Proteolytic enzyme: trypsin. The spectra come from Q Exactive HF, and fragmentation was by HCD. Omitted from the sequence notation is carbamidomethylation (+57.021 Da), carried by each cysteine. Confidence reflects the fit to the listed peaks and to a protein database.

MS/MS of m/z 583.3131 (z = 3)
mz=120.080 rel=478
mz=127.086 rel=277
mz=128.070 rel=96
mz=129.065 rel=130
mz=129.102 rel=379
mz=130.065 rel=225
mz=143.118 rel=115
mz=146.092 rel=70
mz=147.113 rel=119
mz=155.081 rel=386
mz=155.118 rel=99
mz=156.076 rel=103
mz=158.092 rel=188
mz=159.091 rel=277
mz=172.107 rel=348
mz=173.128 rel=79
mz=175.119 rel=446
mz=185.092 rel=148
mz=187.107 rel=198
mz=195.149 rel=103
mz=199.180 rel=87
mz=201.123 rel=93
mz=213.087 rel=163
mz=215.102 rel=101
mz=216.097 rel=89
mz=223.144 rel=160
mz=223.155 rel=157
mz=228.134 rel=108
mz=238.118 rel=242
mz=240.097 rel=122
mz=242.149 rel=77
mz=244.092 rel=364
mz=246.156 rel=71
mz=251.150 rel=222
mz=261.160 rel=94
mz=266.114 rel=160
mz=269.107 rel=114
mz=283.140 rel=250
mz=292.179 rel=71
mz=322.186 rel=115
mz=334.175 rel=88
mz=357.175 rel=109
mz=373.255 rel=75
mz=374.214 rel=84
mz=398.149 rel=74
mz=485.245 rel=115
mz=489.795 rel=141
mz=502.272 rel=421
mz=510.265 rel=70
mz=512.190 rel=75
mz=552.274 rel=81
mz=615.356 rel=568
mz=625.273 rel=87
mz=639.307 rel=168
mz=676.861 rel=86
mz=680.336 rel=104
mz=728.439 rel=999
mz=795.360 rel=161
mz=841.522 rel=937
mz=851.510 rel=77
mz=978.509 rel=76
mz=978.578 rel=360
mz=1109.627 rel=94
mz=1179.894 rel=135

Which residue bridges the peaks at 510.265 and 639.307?
They sit 129.042 apart, and that matches glutamate (E) (residue mass 129.043).

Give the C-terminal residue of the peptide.
R, that is, arginine.

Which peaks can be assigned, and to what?
175.119: y1 +R; 246.156: y2 +A; 374.214: y3 +Q; 502.272: y4 +Q; 615.356: y5 +I; 728.439: y6 +L; 841.522: y7 +L; 978.578: y8 +H; 489.795: y8++; 1109.627: y9 +M; 676.861: y11++ +NE; 155.081: b1 +[Delta:H(2)C(2)]-Q; 283.140: b2 +Q; 510.265: b4 +IN; 639.307: b5 +E; 158.092: y1-NH3; 485.245: y4-NH3; 266.114: b2-NH3; 127.086: a1; 216.097: NE-CO internal; 223.155: HL-CO internal; 228.134: IN internal; 242.149: QI internal; 244.092: NE internal; 251.150: HL internal; 269.107: MH internal; 357.175: INE internal; 398.149: EMH internal; 512.190: NEMH internal

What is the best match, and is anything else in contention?
[Delta:H(2)C(2)]-QQINEMHLLIQQAR (0.90)

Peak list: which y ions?
y1, y2, y3, y4, y5, y6, y7, y8, y9 and y11.

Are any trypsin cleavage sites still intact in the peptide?
The peptide contains none.